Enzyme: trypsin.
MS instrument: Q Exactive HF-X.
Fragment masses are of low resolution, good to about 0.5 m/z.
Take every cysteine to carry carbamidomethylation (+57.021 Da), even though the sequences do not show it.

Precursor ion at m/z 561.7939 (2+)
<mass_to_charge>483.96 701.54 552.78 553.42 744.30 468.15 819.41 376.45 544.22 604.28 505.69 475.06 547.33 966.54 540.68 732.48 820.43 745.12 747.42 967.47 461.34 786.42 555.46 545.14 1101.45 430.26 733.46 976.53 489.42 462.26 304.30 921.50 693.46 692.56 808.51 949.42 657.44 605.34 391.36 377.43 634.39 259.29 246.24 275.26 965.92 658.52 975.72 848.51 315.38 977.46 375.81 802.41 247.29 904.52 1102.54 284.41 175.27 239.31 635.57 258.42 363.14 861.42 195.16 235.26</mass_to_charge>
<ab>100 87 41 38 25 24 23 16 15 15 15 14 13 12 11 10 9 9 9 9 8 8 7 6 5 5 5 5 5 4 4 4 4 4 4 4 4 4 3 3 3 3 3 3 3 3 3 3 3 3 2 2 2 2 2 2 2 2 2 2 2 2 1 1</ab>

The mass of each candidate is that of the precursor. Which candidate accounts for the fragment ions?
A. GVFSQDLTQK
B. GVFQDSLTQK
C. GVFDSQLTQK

A, GVFSQDLTQK. Ion matches (b and y): 14 for A, 12 for B and 11 for C.

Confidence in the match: 99%
Fragment ions: 275.26 -> y2, 304.30 -> b3, 376.45 -> y3, 377.43 -> y3+i, 391.36 -> b4, 475.06 -> y8-H2O(2+), 483.96 -> y8(2+), 489.42 -> y4, 552.78 -> precursor-H2O(2+), 604.28 -> y5, 605.34 -> y5+i, 634.39 -> b6, 732.48 -> y6, 733.46 -> y6+i, 747.42 -> b7, 802.41 -> y7-NH3, 819.41 -> y7, 820.43 -> y7+i, 848.51 -> b8, 949.42 -> y8-NH3, 966.54 -> y8, 967.47 -> y8+i, 976.53 -> b9, 977.46 -> b9+i